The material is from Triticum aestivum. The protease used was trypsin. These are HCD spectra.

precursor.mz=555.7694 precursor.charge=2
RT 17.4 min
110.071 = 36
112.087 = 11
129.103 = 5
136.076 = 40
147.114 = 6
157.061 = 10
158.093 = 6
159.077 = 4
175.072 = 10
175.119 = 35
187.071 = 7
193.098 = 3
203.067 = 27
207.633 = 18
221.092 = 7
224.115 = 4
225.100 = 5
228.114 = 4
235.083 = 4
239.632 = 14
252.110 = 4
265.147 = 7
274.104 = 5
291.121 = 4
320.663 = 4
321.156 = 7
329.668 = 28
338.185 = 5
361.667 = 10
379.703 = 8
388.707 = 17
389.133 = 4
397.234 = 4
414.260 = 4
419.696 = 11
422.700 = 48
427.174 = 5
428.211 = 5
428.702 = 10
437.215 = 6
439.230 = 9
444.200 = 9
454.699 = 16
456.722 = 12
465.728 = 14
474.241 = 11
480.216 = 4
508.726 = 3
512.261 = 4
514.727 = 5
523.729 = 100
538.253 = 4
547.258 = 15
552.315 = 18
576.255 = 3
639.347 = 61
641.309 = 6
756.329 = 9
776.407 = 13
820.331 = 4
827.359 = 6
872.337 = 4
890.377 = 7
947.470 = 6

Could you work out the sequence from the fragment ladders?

Precursor: m/z 555.7694; charge: 2+; neutral mass: 1109.524 Da.

y ladder from the C-terminus, baseline water + proton = 19.018:
y1 175.119: +156.101 = R
y2 338.185: +163.066 = Y
y3 439.230: +101.045 = T
y4 552.315: +113.085 = L/I
y5 639.347: +87.032 = S
y6 776.407: +137.060 = H
y8 947.470: +171.063 = possibly G + N
Whole peptide (MH+) minus the last y ion: 163.06 = Y

Partial sequence: Y[171.063 Da]HSLTYR. Read L as L or I.

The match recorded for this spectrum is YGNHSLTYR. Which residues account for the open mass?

171.063 = GN (calculated 171.064)
Its calculated mass is 1109.525 Da, and the precursor gives 1109.524.

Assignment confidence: 0.99
Fragment assignments:
- y1, 175.119
- y2, 338.185
- y3, 439.230
- y4, 552.315
- y5, 639.347
- y6, 776.407
- y6++, 388.707
- y8, 947.470
- y8++, 474.241
- b2, 221.092
- y1-NH3, 158.093
- y2-NH3, 321.156
- y6-H2O++, 379.703
- y7-NH3++, 437.215
- y8-NH3++, 465.728
- b7-NH3, 756.329
- a2, 193.098
- parent-NH3++, 547.258
- int(NH-CO), 224.115
- int(HS), 225.100
- int(NH), 252.110
- immonium H, 110.071
- immonium R-NH3, 112.087
- immonium Y, 136.076